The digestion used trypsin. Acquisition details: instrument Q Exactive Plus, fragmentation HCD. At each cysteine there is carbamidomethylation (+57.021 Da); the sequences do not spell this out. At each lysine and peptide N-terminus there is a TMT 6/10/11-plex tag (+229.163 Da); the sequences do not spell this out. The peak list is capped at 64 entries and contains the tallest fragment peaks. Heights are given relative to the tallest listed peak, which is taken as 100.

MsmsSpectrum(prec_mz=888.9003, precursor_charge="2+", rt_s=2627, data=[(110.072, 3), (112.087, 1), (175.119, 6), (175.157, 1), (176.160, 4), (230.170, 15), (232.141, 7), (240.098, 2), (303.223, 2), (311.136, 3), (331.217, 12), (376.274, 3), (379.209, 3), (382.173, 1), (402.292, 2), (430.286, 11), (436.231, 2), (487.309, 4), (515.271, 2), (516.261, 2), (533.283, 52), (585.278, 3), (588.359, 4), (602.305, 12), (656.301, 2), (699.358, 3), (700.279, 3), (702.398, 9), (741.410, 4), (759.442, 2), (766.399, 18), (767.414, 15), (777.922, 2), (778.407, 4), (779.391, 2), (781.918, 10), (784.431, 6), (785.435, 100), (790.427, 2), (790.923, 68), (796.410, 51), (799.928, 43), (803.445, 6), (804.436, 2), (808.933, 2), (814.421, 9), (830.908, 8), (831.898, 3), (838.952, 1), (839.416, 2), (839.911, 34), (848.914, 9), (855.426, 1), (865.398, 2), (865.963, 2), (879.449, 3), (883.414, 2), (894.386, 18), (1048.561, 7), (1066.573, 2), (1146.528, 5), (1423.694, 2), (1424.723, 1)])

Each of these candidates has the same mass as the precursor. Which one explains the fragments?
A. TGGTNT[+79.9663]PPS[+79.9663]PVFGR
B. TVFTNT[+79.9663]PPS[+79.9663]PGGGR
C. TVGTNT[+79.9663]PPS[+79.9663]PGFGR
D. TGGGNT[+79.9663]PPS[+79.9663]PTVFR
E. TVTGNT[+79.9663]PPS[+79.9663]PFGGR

C - TVGTNT[+79.9663]PPS[+79.9663]PGFGR.

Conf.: 99%
Labelled peaks:
immonium R-NH3: 112.087
y1: 175.119
whole tag: 230.170
y2: 232.141
a1: 303.223
b1: 331.217
y3: 379.209
a2: 402.292
b2: 430.286
y4: 436.231
b3: 487.309
y5-NH3: 516.261
y5: 533.283
b4: 588.359
y6-H3PO4: 602.305
y7-H3PO4: 699.358
y6: 700.279
b5: 702.398
b6-H3PO4: 785.435
y8-H3PO4: 796.410
parent-H3PO4^2: 839.911
b6-H2O: 865.398
b6: 883.414
y8: 894.386
b9-H3PO4: 1146.528